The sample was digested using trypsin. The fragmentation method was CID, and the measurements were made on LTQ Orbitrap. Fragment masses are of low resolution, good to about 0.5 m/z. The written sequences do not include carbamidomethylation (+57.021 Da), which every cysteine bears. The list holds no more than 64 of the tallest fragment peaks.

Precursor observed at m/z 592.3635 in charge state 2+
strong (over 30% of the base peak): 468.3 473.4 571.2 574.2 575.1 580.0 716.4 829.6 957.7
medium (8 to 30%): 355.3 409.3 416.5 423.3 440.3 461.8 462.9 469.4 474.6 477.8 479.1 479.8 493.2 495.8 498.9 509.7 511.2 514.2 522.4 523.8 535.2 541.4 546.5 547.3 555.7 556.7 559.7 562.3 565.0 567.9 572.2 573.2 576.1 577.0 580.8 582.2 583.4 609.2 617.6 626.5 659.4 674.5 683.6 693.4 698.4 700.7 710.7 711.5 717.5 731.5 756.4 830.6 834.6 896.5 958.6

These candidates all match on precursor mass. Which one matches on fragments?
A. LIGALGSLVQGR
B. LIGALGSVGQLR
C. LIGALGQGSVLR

Option B.

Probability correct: 99%
Ions assigned: b4 (355.3) | y3 (416.5) | b5 (468.3) | b5 isotope (469.4) | y4 (473.4) | y4 isotope (474.6) | y6 (659.4) | y7 (716.4) | y7 isotope (717.5) | y8 (829.6) | y8 isotope (830.6) | b10 (896.5) | y10 (957.7) | y10 isotope (958.6)